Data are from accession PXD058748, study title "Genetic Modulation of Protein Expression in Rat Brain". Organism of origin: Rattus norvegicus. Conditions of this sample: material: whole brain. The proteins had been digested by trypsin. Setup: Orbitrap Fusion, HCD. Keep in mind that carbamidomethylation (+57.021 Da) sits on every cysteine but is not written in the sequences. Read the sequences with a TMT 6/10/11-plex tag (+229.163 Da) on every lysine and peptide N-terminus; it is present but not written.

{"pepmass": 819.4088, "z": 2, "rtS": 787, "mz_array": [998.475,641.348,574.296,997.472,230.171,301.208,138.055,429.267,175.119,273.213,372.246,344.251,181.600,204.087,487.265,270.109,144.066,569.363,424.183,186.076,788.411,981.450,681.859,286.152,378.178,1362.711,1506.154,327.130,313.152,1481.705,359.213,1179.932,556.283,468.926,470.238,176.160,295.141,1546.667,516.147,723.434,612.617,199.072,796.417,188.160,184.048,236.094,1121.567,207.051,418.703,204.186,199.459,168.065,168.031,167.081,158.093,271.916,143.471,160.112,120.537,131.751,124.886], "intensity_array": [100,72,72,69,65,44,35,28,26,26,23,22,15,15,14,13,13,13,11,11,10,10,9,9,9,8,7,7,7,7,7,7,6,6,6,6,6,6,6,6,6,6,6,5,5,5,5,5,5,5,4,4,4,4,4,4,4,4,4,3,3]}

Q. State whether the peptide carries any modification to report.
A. Negative.

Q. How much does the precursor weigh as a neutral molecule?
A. Applying (m/z − 1.00728) × 2 yields 1636.803 Da.

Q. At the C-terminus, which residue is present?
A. Arginine, R.

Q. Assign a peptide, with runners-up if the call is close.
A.
- AAGPDPGPGDSPSQR - almost certain, 99%

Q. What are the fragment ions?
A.
158.093  y1-NH3
175.119  y1
230.171  tag ion
270.109  internal GPD
273.213  a1
286.152  y2-NH3
295.141  internal PSQ-H2O
301.208  b1
313.152  internal PSQ
327.130  internal GPGD
344.251  a2
372.246  b2
424.183  internal PGPGD
429.267  b3
470.238  y4-NH3
487.265  y4
556.283  y5-H2O
574.296  y5
641.348  b5
997.472  y10

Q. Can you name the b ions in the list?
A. b1, b2, b3 and b5.

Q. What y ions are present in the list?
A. y1, y4, y5 and y10.

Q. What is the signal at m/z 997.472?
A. m/z 997.472 is labelled y10, which refers to the last 10 residues (PGPGDSPSQR), charge 1+.

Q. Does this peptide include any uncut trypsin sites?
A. Missed sites: 0.